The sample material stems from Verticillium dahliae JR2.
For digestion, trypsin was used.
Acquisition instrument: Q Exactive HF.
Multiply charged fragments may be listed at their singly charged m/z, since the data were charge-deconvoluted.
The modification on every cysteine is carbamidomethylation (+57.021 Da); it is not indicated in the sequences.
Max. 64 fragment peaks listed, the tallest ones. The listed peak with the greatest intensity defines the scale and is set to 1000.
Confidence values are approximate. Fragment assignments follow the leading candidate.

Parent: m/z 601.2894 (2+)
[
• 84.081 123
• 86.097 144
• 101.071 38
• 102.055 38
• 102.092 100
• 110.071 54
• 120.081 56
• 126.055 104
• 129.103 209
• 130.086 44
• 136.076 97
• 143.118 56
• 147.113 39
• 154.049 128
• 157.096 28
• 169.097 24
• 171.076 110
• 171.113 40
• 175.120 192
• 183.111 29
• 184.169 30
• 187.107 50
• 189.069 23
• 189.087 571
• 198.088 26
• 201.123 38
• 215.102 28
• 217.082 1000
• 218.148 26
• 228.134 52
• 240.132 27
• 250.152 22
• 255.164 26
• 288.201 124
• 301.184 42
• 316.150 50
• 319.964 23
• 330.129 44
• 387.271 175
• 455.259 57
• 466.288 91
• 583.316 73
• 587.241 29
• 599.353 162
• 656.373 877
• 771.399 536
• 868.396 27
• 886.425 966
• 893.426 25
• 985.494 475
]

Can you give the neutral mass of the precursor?
Multiplying (m/z − 1.00728) by 2 gives a neutral mass of 1200.564 Da.

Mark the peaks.
175.120 -> y1 +R, 288.201 -> y2 +L, 387.271 -> y3 +V, 599.353 -> y5 +PD, 656.373 -> y6 +G, 771.399 -> y7 +D, 886.425 -> y8 +D, 985.494 -> y9 +V, 217.082 -> b2 +SE, 316.150 -> b3 +V, 189.087 -> a2, 187.107 -> VD-CO internal, 215.102 -> VD internal, 330.129 -> VDD internal, 86.097 -> Imm-L/I, 102.055 -> Imm-E

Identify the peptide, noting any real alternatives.
SEVDDGPDVLR - firm

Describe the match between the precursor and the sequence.
Against the calculated m/z of 601.2884, the error is +1.7 ppm.

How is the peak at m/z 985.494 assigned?
The ion observed at m/z 985.494 is y9. It represents the last 9 residues (VDDGPDVLR), charge 1+.